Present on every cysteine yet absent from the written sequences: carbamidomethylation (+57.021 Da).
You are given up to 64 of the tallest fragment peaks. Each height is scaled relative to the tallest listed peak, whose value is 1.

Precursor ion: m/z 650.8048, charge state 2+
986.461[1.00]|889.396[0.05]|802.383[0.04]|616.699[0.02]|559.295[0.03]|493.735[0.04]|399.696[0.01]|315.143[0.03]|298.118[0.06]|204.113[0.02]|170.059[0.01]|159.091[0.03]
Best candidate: WQPSGADQAANR
Reliability: fairly confident
Modified residues: none; Mass error: -0.4 ppm; Matched intensity: 96%; Cleavages seen: 4 of 11; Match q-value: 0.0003; Observed mass: 1299.595 Da
Explained peaks:
- 559.295: y5
- 802.383: y8
- 889.396: y9
- 986.461: y10
- 493.735: y10(2+)
- 315.143: b2
- 298.118: b2-NH3
- 159.091: Imm-W

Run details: Cleaved with trypsin. Spectra from Q Exactive.